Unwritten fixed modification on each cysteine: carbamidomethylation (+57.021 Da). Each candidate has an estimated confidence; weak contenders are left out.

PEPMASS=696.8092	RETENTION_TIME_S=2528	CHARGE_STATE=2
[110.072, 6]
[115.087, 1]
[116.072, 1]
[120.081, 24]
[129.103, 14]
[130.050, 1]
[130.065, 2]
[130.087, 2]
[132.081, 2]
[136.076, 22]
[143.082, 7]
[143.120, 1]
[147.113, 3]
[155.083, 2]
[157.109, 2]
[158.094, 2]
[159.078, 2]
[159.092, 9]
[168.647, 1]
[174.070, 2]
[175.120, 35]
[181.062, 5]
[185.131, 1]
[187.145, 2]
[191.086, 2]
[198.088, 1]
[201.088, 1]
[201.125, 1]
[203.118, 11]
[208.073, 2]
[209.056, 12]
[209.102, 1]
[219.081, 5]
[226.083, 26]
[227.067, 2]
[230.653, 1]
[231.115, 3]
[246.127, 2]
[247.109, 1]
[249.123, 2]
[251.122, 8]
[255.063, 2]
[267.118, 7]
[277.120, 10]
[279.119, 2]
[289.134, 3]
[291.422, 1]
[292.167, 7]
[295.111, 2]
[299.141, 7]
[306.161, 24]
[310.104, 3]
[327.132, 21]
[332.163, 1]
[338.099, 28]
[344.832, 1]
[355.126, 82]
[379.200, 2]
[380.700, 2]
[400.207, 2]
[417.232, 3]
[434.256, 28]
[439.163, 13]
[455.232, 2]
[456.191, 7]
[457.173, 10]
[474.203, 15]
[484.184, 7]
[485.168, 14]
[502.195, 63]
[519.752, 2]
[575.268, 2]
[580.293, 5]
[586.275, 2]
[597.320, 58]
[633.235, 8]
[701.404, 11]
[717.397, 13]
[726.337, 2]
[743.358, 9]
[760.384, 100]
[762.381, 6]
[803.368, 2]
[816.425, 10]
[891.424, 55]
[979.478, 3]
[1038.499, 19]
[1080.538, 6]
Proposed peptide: [Gln->pyro-Glu]-QNEFMYYKMR
Confidence: high, 99%
Mods: cyclisation to pyroglutamate on the N-terminus
Monoisotopic mass: 1391.6002 Da
Intensity explained: 78%
Bonds covered: 8 of 9
Order not fixed by the main ion series: Q1-N2
Peak identities: 120.081: immonium F; 136.076: immonium Y; 157.109: y1-H2O+; 158.094: y1-NH3+; 175.120: y1+; 198.088: a2+; 208.073: b2-H2O+; 209.056: b2-NH3+; 226.083: b2+; 249.123: internal EF-CO; 251.122: internal FM-CO; 267.118: internal MY-CO; 277.120: internal EF; 279.119: internal FM; 289.134: y2-NH3+; 292.167: internal YK; 295.111: internal MY; 306.161: y2+; 327.132: a3+; 338.099: b3-NH3+; 355.126: b3+; 380.700: y5++; 417.232: y3-NH3+; 434.256: y3+; 455.232: internal YYK; 474.203: a4+; 484.184: b4-H2O+; 485.168: b4-NH3+; 502.195: b4+; 519.752: y7++; 575.268: y8-H2O++; 580.293: y4-NH3+; 586.275: internal MYYK; 597.320: y4+; 633.235: b5+; 743.358: y5-NH3+; 760.384: y5+; 891.424: y6+; 1038.499: y7+

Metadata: Sample species: Homo sapiens. Proteolysis was carried out with trypsin. Fragmentation used: HCD.